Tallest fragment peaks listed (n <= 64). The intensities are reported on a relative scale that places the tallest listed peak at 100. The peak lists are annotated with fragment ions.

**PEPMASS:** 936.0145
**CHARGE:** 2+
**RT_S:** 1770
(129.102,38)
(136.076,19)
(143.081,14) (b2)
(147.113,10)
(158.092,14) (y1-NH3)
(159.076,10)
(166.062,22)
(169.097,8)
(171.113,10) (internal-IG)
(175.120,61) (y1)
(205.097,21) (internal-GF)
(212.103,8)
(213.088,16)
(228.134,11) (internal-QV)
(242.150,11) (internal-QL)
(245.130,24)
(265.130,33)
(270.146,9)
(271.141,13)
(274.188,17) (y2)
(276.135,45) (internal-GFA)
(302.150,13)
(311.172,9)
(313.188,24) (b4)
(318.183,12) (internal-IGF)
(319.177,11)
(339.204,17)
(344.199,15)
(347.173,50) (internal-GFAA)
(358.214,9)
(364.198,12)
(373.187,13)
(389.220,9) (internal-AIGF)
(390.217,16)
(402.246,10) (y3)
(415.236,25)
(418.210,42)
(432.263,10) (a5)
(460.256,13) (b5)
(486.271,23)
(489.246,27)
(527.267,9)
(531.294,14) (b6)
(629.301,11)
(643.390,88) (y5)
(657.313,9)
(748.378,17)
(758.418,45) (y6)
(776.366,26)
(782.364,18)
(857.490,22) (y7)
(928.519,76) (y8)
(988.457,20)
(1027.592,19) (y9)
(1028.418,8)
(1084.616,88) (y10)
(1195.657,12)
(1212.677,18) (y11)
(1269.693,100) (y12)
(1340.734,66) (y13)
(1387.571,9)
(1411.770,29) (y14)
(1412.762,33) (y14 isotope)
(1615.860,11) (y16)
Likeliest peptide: AAIGFAAGQGVAVDQLQVR [99%]
Elemental formula: C82H135N25O25 | Calculated mass: 1870.0061 Da | Precursor mass error: +4.5 ppm | Backbone bonds with an ion: 16 of 18 | Order taken from the database: Q15-L16

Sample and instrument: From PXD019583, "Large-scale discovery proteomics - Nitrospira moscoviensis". Sample source (organism): Nitrospira moscoviensis. Sample conditions: strain: M-1; genome: NZ_CP011801.1; material: cells; medium: NOB mineral salts medium with nitrite; setting: membrane bioreactor, steady state; extract: membrane protein fraction (DDM solubilised). The digesting enzyme was trypsin. These spectra were measured on Q Exactive.